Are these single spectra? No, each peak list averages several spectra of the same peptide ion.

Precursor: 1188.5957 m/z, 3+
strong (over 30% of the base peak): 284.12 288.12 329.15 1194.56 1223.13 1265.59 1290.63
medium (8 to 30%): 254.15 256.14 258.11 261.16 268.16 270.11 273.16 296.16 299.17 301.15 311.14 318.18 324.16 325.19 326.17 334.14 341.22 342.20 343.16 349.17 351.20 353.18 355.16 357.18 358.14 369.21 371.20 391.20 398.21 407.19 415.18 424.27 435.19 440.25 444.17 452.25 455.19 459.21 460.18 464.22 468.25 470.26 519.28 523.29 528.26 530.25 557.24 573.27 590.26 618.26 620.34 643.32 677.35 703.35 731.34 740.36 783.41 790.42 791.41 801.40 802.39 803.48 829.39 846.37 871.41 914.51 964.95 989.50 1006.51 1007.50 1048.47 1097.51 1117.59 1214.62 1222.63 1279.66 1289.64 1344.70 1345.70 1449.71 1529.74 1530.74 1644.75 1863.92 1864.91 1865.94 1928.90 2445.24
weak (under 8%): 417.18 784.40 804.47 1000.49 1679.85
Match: TADFINNVMIPDALAIGQFN[Deamidated]KPWSEIGTGLSDK
Confidence in the match: 0.90
Alternatives: none in contention
Modified residues: deamidation on N20
Elemental formula: C160H247N39O51S
Intensity explained: 37%
Bond coverage: 12 of 32
Protein's organism: Escherichia coli
Residues whose order the peaks leave open: T1-D3, I5-I10, P11-A15, G17-Q18, F19-K21, P22-W23, S24-I26, G29-L30, S31-K33
Fragment matches: 270.11 [b3-H2O+]; 284.12 [int(PDA)]; 288.12 [b3+]; 299.17 [int(IGQ)]; 326.17 [int(IPD)]; 334.14 [int(ADF)]; 349.17 [y3+]; 371.20 [int(DALA)]; 391.20 [int(FN[Deamidated]K)]; 407.19 [a4+]; 417.18 [b4-H2O+]; 435.19 [b4+]; 459.21 [int(NNVM)]; 468.25 [int(PDALA)]; 519.28 [y5+]; 620.34 [y6+]; 677.35 [y7+]; 989.50 [y18++]; 1006.51 [y10+]; 1007.50 [y10+ isotope]; 1214.62 [y23-NH3++]; 1223.13 [y23++]; 1279.66 [b23++]; 1289.64 [y12+]; 1290.63 [y12+ isotope]; 1679.85 [y15+]; 1864.91 [y17+]; 1865.94 [y17+ isotope]; 2445.24 [y23+]

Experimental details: Derived from Escherichia coli. Precursors were fragmented using HCD.